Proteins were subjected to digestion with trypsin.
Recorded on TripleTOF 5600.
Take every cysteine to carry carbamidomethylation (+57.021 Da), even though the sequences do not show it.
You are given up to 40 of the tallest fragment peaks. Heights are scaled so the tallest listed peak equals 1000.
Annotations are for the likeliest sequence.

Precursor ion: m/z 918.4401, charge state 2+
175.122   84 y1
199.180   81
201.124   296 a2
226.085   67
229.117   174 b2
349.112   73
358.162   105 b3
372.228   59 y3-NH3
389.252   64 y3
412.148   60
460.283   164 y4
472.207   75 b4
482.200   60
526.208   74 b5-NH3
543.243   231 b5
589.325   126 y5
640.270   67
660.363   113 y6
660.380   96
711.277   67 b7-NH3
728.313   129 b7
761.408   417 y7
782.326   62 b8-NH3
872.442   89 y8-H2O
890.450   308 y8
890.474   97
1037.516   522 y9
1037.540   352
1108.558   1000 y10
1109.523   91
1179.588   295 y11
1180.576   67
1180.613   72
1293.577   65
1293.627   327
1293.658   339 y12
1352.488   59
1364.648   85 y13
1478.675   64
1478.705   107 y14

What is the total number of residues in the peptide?
Peptide length = 17 residues.

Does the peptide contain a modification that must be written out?
None to report.

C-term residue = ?
It is arginine (R).

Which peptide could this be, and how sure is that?
DLENANAAFETAEATLR, very strong

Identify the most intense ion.
The peak at m/z 1108.558 belongs to y10, i.e. the last 10 residues (AFETAEATLR), charge 1+.

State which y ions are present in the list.
y1, y3, y4, y5, y6, y7, y8, y9, y10, y11, y12, y13 and y14.

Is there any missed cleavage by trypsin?
None.